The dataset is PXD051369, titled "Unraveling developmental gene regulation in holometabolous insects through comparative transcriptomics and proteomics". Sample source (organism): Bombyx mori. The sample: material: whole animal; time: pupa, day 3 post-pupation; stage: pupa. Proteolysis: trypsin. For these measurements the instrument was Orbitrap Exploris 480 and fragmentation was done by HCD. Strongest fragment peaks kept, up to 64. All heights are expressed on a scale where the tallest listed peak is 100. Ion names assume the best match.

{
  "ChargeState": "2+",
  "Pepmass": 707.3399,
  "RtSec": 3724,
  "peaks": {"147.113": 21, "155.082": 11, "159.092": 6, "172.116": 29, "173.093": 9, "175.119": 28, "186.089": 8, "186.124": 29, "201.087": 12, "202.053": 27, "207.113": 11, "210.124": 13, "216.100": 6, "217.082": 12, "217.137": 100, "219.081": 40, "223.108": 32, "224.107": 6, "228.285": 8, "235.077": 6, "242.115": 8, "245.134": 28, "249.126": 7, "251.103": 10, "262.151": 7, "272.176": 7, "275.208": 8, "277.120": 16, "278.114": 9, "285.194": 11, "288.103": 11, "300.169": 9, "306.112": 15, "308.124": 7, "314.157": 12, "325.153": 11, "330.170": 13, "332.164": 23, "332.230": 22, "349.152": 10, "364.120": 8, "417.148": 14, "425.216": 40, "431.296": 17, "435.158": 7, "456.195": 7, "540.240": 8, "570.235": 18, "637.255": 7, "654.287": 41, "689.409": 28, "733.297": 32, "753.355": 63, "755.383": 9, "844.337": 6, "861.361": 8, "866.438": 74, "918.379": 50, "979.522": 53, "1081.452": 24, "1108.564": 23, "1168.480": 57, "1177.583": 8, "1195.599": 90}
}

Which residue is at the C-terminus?
The residue is arginine (R).

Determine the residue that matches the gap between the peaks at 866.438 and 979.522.
Observed difference: 113.084. Matching residue: leucine or isoleucine (L/I). Residue mass: 113.084.

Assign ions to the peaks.
m/z 175.12: y_1
m/z 262.15: y_2
m/z 425.22: y_3
m/z 540.24: y_4
m/z 654.29: y_5
m/z 753.36: y_6
m/z 866.44: y_7
m/z 979.52: y_8
m/z 1108.56: y_9
m/z 1195.60: y_10
m/z 219.08: b_2
m/z 306.11: b_3
m/z 435.16: b_4
m/z 637.26: y_5-NH3
m/z 1177.58: y_10-H2O
m/z 155.08: b_2-CH4SO
m/z 242.12: b_3-CH4SO
m/z 288.10: b_3-H2O
m/z 417.15: b_4-H2O
m/z 278.11: a_3
m/z 364.12: int. M[+15.9949]SE

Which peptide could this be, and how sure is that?
AM[+15.9949]SELLVNDYSR
Match confidence: 99%
Alternatives: -

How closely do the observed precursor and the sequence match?
Theoretical m/z 707.3376; mass error +3.3 ppm.

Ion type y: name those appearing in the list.
y1, y2, y3, y4, y5, y6, y7, y8, y9 and y10.